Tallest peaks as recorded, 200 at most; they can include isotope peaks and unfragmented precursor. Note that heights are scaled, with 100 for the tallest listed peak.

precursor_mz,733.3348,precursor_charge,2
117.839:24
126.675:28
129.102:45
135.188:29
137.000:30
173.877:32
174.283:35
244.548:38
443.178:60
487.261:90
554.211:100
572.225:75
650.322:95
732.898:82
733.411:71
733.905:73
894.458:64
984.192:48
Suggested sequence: (pyro)-QTETEMLYGSAPR, 0.90
Chemical formula: C62H96N16O23S; Mass error: -0.3 ppm; Backbone bonds with an ion: 4 of 12; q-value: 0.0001; Protein match: Protein regulator of cytokinesis 1 (PRC1, O43663); Protein positions: 457-469; Precursor neutral mass: 1464.655 Da; Residues whose order the peaks leave open: Q1-T4, M6-L7, G9-R13
Interpreted peaks: 443.178 is b4+ | 487.261 is y5+ | 554.211 is b5-H2O+ | 572.225 is b5+ | 650.322 is y6+ | 894.458 is y8+

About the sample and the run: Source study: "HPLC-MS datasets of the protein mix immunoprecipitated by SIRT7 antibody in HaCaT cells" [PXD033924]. The sample analysed here came from Homo sapiens. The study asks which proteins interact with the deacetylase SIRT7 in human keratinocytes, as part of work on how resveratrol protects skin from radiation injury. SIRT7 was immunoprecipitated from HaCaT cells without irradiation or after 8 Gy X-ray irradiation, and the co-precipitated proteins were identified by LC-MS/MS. SIRT7 (or control IgG) co-immunoprecipitation with crosslinked protein A/G magnetic beads; SDS-PAGE, Coomassie staining, in-gel trypsin digestion, ZipTip C18 cleanup; Orbitrap Fusion LC-MS/MS, Proteome Discoverer search. Experimental condition: strain: HaCaT; material: keratinocyte cell lysate; medium: DMEM with 10% fetal bovine serum. Protease used: trypsin. Spectra were acquired by HCD fragmentation; the instrument was Orbitrap Fusion.